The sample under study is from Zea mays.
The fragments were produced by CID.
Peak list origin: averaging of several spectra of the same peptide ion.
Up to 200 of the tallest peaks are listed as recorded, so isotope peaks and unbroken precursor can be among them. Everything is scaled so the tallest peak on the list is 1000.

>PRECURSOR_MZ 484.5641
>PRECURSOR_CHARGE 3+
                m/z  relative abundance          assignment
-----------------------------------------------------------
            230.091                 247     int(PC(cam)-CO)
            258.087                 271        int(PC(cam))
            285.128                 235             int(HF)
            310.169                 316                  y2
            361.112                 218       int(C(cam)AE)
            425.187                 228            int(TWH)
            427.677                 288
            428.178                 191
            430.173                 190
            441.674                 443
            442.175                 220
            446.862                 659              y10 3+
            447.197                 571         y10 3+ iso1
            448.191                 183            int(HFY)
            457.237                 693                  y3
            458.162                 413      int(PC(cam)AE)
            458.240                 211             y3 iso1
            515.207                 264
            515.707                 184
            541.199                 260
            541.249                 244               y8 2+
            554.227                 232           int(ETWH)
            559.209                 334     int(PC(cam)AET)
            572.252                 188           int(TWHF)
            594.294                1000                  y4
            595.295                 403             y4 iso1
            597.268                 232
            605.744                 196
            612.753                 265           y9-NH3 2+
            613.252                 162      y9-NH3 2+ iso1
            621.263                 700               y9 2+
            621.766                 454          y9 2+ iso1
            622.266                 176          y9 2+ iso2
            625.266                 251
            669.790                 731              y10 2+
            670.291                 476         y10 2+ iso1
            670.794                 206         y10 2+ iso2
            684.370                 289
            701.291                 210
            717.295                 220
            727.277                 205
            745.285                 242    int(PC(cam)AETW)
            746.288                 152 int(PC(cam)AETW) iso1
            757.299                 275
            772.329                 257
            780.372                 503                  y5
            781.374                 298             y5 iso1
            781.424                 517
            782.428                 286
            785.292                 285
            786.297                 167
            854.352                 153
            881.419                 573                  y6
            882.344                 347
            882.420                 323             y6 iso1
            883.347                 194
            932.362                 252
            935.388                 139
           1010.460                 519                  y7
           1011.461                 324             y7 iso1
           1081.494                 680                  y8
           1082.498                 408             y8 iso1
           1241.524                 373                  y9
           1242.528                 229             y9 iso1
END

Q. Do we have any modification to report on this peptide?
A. Modified: yes (carbamidomethylation on C3).

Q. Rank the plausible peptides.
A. IPC(cam)AETWHFYK [firm, 99%]